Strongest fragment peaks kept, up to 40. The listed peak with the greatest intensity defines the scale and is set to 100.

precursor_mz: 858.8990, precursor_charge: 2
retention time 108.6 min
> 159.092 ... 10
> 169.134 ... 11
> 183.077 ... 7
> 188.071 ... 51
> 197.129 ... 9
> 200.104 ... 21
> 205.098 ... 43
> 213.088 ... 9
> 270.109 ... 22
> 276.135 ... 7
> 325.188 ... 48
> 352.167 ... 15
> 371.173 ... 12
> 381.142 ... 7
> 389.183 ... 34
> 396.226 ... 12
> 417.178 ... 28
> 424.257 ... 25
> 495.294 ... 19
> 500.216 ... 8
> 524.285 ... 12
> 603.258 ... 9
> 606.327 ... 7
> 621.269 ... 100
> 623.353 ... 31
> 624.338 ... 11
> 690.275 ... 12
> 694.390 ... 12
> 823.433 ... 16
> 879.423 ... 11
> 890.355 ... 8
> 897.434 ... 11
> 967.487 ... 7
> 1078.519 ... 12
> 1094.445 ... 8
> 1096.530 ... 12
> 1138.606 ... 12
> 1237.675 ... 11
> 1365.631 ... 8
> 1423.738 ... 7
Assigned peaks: y1 +W = 205.098, y2 +F = 352.167, y5 +PDG = 621.269, y10 = 1094.445, b2 +AQ = 200.104, b4 +PV = 396.226, b5 +Q = 524.285, b6 +V = 623.353, b7 +A = 694.390, b8 +E = 823.433, b10 +GS = 967.487, b11 +E = 1096.530, b14 +PDG = 1365.631, y5-H2O = 603.258, b2-NH3 = 183.077, b6-NH3 = 606.327, b11-H2O = 1078.519, internal-PV-CO = 169.134, internal-PV = 197.129, internal-PD = 213.088, internal-PDG = 270.109, internal-QPV = 325.188, internal-PDGF = 417.178, internal-PVQV = 424.257, internal-PVQVA = 495.294, internal-PVQVAE = 624.338, W immonium = 159.092
Proposed peptide: AQPVQVAEGSEPDGFW (confidence 99%)
Modified residues: none; Calculated mass: 1715.7791 Da; Mass error: +2.5 ppm; Intensity explained: 73%; Cleavages seen: 10 of 15; Source protein: Gelsolin (GSN, P06396); Protein positions: 627-642; Taxon: Homo sapiens; Observed mass: 1715.783 Da; Order taken from the database: A1-Q2, P3-V4, G9-S10, P12-G14

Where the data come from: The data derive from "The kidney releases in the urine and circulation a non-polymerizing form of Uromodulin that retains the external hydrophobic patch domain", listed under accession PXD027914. In terms of species, the sample is from Homo sapiens. Sample conditions: method: Orbitrap Fusion Lumos, chymotrypsin digest, EThcD. Digestion: chymotrypsin. Which fragmentation method? HCD.